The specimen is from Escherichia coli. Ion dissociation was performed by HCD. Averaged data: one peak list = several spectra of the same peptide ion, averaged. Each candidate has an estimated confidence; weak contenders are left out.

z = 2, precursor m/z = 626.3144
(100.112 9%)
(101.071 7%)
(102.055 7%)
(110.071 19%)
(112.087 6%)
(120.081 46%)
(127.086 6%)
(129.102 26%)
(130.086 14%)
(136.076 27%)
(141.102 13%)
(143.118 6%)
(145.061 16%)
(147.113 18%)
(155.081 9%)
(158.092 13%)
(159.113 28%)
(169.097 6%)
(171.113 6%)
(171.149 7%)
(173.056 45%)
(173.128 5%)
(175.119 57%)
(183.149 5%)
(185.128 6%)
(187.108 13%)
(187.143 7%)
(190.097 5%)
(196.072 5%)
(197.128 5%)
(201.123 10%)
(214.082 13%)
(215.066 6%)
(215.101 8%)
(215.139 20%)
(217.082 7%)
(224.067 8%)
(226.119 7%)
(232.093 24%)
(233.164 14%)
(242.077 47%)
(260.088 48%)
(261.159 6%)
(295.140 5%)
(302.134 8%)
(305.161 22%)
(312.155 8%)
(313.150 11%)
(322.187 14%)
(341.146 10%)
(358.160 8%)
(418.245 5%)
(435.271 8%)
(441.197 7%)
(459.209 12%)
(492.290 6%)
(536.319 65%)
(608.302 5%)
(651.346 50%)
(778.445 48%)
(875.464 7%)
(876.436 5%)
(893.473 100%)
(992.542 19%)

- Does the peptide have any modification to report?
  Yes, it has methylation on I6.

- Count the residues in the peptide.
  A total of 11 residues.

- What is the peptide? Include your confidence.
    DGSVDI(me)DTLFR (99%)

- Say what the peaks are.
  893.473 -> y7, 536.319 -> y4, 175.119 -> y1, 651.346 -> y5, 260.088 -> b3, 778.445 -> y6, 242.077 -> b3-18, 120.081 -> imm. F, 173.056 -> b2, 159.113 -> int(SV-28), 232.093 -> a3, 305.161 -> y2-17, 215.139 -> int(TL), 992.542 -> y8, 145.061 -> a2, 322.187 -> y2, 233.164 -> int(LF-28), 187.108 -> int(SV), 158.092 -> y1-17, 459.209 -> int(DI(me)DT), 341.146 -> b4-18, 215.101 -> int(VD), 302.134 -> int(SVD), 358.160 -> int(DI(me)D), 435.271 -> y3, 217.082 -> int(DT), 875.464 -> y7-18, 187.143 -> int(TL-28), 112.087 -> imm. R-17, 169.097 -> int(SV-18), 261.159 -> int(LF), 418.245 -> y3-17, 197.128 -> int(TL-18)

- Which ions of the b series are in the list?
  b2 and b3.